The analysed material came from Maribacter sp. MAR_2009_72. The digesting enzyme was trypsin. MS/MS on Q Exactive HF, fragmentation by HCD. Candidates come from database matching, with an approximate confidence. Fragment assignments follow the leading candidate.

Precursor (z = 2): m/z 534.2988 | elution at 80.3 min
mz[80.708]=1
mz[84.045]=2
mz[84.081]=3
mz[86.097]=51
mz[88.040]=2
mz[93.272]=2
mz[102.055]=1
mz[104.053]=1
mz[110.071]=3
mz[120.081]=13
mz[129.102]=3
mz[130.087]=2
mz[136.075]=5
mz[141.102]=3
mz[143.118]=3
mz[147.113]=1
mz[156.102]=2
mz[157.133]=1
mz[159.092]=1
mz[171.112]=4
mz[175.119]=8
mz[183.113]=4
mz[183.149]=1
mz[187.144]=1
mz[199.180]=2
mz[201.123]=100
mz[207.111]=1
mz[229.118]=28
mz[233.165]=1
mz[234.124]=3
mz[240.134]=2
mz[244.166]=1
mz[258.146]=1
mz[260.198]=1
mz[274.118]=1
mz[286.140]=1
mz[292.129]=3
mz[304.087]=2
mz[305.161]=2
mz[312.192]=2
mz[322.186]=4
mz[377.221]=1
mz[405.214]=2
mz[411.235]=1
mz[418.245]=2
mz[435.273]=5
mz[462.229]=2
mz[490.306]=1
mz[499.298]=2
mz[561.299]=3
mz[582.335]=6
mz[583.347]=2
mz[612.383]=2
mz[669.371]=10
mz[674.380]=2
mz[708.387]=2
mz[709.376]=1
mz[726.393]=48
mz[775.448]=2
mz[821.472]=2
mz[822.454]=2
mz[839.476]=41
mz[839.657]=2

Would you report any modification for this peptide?
None.

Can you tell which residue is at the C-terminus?
Residue: arginine (R).

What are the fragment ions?
175.12 [y1 +R] | 322.19 [y2 +F] | 435.27 [y3 +L] | 582.34 [y4 +F] | 669.37 [y5 +S] | 726.39 [y6 +G] | 839.48 [y7 +L] | 229.12 [b2 +DI] | 305.16 [y2-NH3] | 418.25 [y3-NH3] | 708.39 [y6-H2O] | 821.47 [y7-H2O] | 822.45 [y7-NH3] | 411.24 [y7-H2O++] | 88.04 [a1] | 201.12 [a2] | 143.12 [internal LG-CO] | 171.11 [internal LG] | 240.13 [internal LGS-H2O] | 258.15 [internal LGS] | 274.12 [internal GSF-H2O] | 292.13 [internal GSF] | 405.21 [internal LGSF] | 86.10 [Imm-L/I] | 120.08 [Imm-F]

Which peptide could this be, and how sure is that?
  DILGSFLFR [confident, 99%]